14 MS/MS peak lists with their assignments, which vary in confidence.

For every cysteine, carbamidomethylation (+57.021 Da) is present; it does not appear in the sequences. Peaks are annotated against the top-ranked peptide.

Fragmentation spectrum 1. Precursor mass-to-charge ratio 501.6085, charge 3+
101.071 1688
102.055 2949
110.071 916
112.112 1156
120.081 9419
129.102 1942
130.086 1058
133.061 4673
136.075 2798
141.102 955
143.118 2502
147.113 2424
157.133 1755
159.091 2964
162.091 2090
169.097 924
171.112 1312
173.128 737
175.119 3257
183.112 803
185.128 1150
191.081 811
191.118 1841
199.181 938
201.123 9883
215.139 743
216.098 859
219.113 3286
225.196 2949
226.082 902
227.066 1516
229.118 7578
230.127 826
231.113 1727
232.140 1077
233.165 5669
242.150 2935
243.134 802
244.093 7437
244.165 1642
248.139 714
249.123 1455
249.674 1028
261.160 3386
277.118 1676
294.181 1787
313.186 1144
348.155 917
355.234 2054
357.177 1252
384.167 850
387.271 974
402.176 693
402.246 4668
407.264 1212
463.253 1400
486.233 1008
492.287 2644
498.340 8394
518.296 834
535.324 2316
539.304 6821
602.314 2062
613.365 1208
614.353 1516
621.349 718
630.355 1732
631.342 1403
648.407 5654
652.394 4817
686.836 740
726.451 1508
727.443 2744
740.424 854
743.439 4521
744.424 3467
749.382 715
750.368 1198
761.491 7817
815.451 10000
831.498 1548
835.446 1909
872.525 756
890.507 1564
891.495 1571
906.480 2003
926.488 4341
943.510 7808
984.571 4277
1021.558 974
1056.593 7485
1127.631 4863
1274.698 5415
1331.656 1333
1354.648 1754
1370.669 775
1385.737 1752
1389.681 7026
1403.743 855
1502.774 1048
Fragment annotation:
175.119,y1 +R
232.140,y2 +G
402.246,y4 +GI
539.304,y5 +H
652.394,y6 +I
815.451,y7 +Y
943.510,y8 +Q
1056.593,y9 +L
1127.631,y10 +A
1274.698,y11 +F
1403.743,y12 +E
229.118,b2 +VE
926.488,y8-17
1385.737,y12-18
201.123,a2
313.186,internal-ALQ
348.155,internal-EFA
518.296,internal-LQYI
101.071,imm Q
102.055,imm E
110.071,imm H
120.081,imm F
136.075,imm Y
Top candidate: VEFALQYIHGIGR
Confidence: 99%

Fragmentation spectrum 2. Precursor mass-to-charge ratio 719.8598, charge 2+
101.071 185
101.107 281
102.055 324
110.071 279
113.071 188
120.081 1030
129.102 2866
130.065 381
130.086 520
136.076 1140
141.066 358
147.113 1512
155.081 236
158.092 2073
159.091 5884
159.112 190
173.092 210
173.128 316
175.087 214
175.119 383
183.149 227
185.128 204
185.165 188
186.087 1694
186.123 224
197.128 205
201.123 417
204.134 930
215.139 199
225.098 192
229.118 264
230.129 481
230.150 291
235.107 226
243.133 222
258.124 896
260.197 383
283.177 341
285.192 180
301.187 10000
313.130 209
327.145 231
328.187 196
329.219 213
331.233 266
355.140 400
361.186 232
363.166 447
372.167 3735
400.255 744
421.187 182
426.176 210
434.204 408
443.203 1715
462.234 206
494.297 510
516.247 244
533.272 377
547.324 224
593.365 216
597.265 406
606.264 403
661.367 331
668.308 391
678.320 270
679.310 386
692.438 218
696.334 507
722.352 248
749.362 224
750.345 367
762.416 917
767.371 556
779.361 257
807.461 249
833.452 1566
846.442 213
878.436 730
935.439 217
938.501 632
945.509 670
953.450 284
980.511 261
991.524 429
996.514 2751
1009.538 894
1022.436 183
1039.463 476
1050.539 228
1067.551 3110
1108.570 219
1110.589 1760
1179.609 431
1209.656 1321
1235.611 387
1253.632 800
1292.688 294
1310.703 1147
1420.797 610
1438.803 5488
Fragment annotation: none made
Top candidate: unassigned

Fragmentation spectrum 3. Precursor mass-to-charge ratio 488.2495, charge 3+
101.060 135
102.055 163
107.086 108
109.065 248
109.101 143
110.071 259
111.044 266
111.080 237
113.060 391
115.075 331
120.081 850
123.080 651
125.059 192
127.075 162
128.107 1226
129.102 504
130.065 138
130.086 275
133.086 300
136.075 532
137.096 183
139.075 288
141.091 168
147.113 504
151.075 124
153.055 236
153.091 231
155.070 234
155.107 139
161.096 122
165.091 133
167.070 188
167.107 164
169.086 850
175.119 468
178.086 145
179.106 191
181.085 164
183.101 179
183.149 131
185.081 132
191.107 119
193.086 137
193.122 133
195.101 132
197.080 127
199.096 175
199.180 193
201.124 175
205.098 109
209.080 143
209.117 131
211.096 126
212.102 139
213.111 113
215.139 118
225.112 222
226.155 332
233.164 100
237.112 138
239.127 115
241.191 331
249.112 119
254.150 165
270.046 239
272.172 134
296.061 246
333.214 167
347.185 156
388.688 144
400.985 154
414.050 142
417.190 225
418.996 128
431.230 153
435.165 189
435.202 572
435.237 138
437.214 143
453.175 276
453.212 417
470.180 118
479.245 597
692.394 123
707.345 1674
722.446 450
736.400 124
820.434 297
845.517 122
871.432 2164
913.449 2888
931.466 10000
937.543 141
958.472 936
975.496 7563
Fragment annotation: none made
Top candidate: unassigned

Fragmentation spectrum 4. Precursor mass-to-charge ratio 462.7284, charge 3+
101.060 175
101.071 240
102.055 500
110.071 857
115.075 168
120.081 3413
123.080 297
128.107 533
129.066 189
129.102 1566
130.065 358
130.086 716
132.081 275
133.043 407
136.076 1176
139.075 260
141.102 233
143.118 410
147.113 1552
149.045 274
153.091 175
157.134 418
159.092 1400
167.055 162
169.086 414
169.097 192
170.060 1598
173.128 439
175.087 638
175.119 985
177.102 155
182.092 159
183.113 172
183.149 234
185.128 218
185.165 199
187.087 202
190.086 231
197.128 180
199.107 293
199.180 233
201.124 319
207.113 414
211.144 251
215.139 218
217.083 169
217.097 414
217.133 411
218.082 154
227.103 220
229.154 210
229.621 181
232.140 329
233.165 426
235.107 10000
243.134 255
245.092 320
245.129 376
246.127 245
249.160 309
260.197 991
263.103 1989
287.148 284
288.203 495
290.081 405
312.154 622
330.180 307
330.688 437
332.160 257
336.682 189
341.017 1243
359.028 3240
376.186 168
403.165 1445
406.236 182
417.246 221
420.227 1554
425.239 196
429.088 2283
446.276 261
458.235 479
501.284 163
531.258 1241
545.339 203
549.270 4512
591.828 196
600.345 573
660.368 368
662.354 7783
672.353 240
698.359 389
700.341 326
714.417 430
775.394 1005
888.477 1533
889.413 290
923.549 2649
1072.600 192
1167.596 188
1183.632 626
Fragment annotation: none made
Top candidate: no confident match

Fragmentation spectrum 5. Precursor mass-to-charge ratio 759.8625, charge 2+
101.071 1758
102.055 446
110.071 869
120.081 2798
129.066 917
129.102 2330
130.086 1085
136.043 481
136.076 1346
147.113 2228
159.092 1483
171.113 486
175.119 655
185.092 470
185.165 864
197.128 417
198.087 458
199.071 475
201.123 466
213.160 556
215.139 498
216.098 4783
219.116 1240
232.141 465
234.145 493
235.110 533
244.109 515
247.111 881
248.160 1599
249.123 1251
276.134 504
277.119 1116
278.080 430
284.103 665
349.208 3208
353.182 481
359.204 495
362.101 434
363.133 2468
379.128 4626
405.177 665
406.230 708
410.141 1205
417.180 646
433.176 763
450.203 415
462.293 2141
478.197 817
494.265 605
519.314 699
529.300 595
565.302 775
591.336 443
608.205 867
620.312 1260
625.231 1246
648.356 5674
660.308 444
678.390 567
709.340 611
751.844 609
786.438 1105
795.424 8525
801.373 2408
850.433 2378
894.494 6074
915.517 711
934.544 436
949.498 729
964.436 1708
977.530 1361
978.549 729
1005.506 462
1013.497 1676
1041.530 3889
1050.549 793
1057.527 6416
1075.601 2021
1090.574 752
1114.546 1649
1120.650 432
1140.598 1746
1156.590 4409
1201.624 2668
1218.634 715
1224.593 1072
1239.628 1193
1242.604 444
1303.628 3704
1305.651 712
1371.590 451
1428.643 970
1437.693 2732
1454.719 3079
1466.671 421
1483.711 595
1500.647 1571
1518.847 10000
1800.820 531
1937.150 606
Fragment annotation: none made
Top candidate: no confident match

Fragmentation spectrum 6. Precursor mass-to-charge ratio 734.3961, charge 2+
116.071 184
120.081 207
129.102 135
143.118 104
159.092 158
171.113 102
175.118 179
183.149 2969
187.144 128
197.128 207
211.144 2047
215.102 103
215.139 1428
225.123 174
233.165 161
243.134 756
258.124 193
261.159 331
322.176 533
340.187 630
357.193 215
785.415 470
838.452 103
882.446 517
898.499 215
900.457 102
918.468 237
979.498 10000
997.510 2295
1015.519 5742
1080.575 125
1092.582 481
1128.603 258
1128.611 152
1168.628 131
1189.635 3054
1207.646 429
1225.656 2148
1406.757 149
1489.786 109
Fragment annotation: none made
Top candidate: no reliable match

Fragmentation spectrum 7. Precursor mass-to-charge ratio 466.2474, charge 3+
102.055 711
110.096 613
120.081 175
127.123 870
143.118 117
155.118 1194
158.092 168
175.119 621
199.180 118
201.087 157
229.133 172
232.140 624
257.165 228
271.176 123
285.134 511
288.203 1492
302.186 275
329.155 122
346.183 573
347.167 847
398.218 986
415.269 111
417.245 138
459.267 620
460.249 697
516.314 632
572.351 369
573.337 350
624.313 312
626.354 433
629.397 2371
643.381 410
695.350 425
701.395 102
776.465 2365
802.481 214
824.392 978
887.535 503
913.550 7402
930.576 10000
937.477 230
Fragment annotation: none made
Top candidate: no confident match

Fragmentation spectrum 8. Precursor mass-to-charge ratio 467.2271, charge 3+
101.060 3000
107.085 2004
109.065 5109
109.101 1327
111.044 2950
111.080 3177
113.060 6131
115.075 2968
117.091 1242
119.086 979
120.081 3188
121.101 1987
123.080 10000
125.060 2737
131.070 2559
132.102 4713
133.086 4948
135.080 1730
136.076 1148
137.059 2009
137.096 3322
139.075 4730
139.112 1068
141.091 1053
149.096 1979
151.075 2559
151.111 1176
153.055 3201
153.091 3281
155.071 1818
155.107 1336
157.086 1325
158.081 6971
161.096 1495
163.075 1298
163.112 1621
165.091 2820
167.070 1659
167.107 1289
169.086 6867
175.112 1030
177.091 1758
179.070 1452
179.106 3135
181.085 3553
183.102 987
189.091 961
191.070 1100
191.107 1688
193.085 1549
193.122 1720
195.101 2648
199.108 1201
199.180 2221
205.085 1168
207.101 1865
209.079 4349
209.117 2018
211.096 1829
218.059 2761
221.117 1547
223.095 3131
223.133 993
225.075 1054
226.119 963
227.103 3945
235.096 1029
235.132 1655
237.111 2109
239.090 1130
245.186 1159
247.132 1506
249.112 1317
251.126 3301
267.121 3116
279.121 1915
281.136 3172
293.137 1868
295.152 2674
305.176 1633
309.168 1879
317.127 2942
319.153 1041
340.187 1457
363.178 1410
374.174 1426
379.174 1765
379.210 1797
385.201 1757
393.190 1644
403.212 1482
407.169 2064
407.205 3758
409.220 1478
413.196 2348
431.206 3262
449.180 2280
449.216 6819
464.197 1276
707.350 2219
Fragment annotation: none made
Top candidate: none found

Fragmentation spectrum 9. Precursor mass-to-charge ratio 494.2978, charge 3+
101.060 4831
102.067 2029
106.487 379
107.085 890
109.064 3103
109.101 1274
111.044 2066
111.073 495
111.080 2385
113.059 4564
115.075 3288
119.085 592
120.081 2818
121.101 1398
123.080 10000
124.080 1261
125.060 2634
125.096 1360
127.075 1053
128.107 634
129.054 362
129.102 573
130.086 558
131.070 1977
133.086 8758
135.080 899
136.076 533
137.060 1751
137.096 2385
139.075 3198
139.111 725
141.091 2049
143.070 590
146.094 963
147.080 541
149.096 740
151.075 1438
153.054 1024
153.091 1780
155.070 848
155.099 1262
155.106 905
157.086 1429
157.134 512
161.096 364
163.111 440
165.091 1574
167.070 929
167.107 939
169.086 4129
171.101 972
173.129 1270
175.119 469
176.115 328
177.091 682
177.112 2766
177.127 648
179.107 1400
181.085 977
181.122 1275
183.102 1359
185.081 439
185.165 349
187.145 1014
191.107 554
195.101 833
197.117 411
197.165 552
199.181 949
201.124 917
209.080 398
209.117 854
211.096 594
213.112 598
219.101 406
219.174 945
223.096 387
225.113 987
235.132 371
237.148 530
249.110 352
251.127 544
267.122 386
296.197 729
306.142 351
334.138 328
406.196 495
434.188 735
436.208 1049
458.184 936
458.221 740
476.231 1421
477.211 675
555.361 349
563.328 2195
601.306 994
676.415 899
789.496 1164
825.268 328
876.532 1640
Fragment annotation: none made
Top candidate: unidentified

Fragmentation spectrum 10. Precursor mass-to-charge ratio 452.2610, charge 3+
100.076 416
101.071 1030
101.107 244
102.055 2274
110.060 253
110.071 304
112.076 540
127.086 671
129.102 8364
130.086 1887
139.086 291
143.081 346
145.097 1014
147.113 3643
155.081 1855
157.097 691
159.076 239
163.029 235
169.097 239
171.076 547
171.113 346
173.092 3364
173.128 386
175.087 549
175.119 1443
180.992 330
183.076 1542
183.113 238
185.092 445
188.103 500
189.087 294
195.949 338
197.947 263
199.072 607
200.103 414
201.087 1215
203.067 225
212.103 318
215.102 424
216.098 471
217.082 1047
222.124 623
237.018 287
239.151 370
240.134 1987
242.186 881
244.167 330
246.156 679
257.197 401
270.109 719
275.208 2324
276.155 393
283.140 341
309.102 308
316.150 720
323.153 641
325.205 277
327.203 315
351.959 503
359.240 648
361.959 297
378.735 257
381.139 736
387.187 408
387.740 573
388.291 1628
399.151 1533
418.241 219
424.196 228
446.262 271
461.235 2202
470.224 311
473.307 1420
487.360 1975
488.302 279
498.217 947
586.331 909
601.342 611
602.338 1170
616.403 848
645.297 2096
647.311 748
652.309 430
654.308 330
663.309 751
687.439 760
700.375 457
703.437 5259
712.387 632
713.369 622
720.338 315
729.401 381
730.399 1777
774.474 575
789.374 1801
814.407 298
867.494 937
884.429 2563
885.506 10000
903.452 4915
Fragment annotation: none made
Top candidate: not identified

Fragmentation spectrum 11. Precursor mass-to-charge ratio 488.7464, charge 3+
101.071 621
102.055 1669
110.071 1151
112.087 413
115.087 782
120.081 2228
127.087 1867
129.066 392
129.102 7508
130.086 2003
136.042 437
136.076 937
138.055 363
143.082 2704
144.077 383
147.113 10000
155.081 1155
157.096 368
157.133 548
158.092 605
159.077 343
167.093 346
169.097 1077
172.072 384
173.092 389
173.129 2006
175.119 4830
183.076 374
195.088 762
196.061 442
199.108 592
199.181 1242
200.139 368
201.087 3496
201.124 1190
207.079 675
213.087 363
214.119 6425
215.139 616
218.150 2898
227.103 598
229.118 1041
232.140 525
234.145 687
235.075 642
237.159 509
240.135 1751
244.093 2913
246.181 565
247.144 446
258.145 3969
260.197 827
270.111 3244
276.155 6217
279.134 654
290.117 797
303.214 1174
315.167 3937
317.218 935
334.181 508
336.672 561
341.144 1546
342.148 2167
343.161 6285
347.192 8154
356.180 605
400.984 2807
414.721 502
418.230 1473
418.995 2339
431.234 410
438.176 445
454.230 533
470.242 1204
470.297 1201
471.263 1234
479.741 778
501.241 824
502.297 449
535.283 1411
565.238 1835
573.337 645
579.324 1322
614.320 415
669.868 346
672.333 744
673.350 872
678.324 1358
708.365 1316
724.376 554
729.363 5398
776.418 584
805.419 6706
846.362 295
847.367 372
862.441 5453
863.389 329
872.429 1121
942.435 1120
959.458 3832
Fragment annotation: none made
Top candidate: no confident match

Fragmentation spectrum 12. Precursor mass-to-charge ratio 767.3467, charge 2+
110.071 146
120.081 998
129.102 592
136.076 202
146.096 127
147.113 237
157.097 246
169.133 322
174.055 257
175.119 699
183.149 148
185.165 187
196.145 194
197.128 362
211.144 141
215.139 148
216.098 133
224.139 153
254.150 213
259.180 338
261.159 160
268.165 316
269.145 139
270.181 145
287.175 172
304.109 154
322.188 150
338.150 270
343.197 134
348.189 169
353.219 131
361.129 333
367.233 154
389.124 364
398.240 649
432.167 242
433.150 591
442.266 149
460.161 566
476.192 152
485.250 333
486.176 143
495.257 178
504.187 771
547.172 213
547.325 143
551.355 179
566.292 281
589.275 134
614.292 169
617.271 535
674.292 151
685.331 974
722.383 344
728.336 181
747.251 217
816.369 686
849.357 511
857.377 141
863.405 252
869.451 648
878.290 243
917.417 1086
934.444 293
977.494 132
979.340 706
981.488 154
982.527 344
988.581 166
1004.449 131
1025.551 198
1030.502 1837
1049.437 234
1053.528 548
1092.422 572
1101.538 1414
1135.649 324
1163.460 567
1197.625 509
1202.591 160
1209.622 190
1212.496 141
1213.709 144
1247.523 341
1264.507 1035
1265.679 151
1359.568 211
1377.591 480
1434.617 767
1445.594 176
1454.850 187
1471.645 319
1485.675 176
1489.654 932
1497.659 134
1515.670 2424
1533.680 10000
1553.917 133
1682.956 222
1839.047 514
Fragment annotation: none made
Top candidate: no peptide assigned

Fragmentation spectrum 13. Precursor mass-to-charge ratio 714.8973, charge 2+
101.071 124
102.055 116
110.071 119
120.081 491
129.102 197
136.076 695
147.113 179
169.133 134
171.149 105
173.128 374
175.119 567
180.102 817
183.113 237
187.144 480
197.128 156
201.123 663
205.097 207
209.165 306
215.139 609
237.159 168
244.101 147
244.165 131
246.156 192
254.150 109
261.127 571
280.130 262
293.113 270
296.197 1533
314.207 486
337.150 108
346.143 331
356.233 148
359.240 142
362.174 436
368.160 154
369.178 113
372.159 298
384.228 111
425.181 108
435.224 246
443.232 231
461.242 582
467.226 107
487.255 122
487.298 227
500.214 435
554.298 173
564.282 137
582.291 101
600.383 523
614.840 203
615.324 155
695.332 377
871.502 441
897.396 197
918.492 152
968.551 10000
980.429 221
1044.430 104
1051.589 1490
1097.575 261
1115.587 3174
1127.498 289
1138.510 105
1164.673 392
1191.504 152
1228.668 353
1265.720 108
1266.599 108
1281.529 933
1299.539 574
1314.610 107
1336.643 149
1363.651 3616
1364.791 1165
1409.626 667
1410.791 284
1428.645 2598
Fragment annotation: none made
Top candidate: none found

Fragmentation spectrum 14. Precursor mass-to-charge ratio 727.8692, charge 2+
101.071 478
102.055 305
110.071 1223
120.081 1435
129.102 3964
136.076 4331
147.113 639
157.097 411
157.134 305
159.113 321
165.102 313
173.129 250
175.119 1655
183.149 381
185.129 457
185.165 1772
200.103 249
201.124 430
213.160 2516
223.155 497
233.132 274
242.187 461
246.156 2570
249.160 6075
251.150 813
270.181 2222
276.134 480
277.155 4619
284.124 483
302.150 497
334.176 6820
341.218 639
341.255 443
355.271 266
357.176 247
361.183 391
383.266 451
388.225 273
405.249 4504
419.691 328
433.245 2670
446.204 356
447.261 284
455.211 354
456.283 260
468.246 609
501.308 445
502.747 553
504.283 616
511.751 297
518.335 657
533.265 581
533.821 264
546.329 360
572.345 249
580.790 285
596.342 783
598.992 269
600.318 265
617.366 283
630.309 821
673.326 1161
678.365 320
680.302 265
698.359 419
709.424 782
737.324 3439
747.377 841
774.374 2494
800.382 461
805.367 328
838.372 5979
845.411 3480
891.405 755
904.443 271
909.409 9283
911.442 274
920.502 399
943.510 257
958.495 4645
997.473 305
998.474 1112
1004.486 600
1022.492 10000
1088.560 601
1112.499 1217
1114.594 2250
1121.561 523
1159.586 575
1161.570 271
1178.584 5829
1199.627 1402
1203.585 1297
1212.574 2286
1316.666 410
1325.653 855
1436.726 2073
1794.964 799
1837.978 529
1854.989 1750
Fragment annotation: none made
Top candidate: none found

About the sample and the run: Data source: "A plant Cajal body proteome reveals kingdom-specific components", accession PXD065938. The sample material stems from Nicotiana benthamiana. The sample was digested using trypsin. The software merged each recognised isotope cluster into one peak at charge 1.